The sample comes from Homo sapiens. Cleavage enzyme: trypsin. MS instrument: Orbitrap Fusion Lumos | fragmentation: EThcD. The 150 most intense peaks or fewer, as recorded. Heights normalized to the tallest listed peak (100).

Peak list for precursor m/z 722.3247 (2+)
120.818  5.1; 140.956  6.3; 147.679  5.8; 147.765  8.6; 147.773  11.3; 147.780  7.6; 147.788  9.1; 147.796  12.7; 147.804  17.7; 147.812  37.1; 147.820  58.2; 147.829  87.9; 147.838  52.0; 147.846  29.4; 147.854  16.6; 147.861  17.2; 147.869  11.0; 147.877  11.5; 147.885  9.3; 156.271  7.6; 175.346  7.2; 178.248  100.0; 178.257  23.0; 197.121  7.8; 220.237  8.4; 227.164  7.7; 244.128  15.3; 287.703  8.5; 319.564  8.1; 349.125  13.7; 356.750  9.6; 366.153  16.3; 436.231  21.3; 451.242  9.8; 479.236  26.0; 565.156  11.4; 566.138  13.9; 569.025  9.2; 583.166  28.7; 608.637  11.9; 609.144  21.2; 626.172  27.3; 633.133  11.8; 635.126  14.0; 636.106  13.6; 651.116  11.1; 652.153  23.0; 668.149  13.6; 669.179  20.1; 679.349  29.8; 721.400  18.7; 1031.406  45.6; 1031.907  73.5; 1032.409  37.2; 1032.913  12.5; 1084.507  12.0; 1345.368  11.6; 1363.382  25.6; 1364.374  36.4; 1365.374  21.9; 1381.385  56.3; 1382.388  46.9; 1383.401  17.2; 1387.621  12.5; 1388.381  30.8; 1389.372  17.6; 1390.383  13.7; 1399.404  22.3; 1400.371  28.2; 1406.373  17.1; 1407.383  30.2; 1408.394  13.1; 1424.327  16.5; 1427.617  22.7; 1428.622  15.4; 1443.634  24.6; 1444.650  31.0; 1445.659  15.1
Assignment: not identified
Precursor neutral mass: 1442.635 Da